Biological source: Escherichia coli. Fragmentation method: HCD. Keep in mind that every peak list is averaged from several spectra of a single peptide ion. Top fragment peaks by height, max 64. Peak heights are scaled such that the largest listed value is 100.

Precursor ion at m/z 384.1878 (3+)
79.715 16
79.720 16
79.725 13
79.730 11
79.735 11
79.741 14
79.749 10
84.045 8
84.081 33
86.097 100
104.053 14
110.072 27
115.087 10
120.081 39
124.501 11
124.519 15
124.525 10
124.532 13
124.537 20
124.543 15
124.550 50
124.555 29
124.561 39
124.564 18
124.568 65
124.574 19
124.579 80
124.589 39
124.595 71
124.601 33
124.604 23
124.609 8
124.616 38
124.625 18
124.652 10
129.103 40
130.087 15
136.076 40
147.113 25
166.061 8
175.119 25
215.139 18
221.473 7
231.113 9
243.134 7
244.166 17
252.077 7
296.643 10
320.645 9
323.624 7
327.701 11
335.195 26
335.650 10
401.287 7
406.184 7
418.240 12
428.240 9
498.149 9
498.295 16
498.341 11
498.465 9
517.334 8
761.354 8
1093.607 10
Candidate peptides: {"LEFNNDN[Deamidated]RK": "more likely than not", "LEFN[Deamidated]NDNRK": "less likely", "LEFNN[Deamidated]DNRK": "less likely"}
The peaks do not settle the modification site.
Organism: Escherichia coli
Peak labels for the leading candidate: 147.113 y1 +K, 418.240 y3 +N[Deamidated]R, 761.354 y6 +NND, 243.134 b2 +LE, 129.103 y1-H2O, 130.087 y1-NH3, 215.139 a2, 84.045 imm(E-H2O), 84.081 imm(K-NH3), 86.097 imm(L/I), 120.081 imm(F)